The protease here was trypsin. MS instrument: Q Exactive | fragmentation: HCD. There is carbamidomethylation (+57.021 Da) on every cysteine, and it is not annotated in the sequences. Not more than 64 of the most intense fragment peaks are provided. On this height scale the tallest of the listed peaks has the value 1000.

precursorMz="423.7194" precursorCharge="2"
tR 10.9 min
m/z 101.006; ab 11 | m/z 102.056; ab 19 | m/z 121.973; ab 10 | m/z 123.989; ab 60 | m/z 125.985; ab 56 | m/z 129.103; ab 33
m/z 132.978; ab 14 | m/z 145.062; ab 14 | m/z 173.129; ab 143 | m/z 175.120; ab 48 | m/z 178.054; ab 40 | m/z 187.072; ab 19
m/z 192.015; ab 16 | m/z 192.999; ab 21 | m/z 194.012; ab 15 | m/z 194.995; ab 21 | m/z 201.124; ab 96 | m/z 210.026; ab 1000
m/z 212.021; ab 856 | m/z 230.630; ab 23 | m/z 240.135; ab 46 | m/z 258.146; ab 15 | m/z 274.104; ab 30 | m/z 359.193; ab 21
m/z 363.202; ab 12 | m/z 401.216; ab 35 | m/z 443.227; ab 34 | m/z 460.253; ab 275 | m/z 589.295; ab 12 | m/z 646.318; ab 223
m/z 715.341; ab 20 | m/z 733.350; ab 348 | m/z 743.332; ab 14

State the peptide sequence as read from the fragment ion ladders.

Given a precursor m/z of 423.7194 and a charge of 2+, the neutral mass equals 845.424 Da.

y ladder (C-terminus first), start = water + proton (19.018):
y1 175.120: +156.102 = R
y3 363.202: +188.082 = a mass that would fit S + T
y4 460.253: +97.051 = P
y5 589.295: +129.042 = E
y6 646.318: +57.023 = G
y7 733.350: +87.032 = S
From the last y ion up to MH+: 113.08 = L/I

In the b series, reading runs from the N-terminus and begins at a proton (1.007):
b2 201.124: +200.117 = a mass that would fit L/I + S, or T + V
b3 258.146: +57.022 = G

Sequence with mass gaps: LSGEP<gap 188.082>R. L = Leu or Ile.

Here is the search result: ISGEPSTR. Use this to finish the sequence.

188.082 = ST (calculated 188.080)
Whole peptide: calculated 845.424 Da, measured 845.424.

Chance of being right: 0.99
Matched peaks: E immonium = 102.056 | a(2) = 173.129 | y(1) = 175.120 | b(2) = 201.124 | y(4)++ = 230.630 | b(3)-H2O = 240.135 | b(3) = 258.146 | int(SGE) = 274.104 | y(3) = 363.202 | y(4)-NH3 = 443.227 | y(4) = 460.253 | y(5) = 589.295 | y(6) = 646.318 | y(7)-H2O = 715.341 | y(7) = 733.350